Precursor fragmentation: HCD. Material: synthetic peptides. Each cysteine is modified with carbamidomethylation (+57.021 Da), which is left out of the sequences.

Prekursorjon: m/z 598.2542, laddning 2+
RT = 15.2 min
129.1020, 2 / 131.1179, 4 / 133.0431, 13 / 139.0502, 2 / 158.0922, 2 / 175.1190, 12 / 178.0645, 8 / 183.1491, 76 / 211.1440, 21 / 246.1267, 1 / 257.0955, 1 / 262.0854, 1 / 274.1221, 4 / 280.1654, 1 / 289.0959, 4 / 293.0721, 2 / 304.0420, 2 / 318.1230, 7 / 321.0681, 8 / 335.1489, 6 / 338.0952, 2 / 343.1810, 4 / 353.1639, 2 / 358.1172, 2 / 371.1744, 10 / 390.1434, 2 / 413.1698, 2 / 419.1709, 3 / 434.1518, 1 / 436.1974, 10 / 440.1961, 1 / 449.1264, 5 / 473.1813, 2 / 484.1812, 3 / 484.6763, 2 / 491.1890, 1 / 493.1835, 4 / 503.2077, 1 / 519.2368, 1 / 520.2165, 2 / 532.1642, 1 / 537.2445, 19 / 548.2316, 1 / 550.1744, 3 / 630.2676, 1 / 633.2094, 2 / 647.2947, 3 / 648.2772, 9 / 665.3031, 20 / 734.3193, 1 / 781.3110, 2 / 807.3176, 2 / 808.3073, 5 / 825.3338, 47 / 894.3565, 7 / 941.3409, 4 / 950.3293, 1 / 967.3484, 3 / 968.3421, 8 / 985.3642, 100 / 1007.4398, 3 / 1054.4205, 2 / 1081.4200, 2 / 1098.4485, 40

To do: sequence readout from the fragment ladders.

Neutral mass 1194.494 Da (precursor m/z 598.2542, 2+).

y-ion series, C-terminus onward, starting at 19.018 (water plus a proton):
y1 175.1190: +156.1012 = R
y2 335.1489: +160.0299 = C(+57.02)
y3 436.1974: +101.0485 = T
y4 537.2445: +101.0471 = T
y5 665.3031: +128.0586 = Q
y6 825.3338: +160.0307 = C(+57.02)
y7 985.3642: +160.0304 = C(+57.02)
y8 1098.4485: +113.0843 = L/I
Between the last y ion and the whole peptide (MH+): 97.05 = P

From the N-terminus, the b series, with one proton (1.007) as its origin:
b2 211.1440: +210.1367 = a gap that may be L/I + P (this step gives no order)
b3 371.1744: +160.0304 = C(+57.02)

The spectrum is assigned to PLCCQTTCR, calculated mass 1194.494 Da. The ladders do not distinguish L from I.

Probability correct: 99%
Marked peaks: 133.0431 C(cam) immonium; 158.0922 y1-NH3; 175.1190 y1; 183.1491 a2; 211.1440 b2; 246.1267 internal-LC-CO; 262.0854 internal-TC; 274.1221 internal-LC; 289.0959 internal-CQ; 293.0721 internal-CC-CO; 318.1230 y2-NH3; 321.0681 internal-CC; 335.1489 y2; 343.1810 a3; 353.1639 b3-H2O; 371.1744 b3; 390.1434 internal-CQT; 413.1698 y6²⁺; 419.1709 y3-NH3; 434.1518 internal-LCC; 436.1974 y3; 449.1264 internal-CCQ; 484.1812 y7-H2O²⁺; 484.6763 y7-NH3²⁺; 491.1890 internal-CQTT; 493.1835 y7²⁺; 519.2368 y4-H2O; 520.2165 y4-NH3; 537.2445 y4; 550.1744 internal-CCQT; 647.2947 y5-H2O; 648.2772 y5-NH3; 665.3031 y5; 807.3176 y6-H2O; 808.3073 y6-NH3; 825.3338 y6; 967.3484 y7-H2O; 968.3421 y7-NH3; 985.3642 y7; 1081.4200 y8-NH3; 1098.4485 y8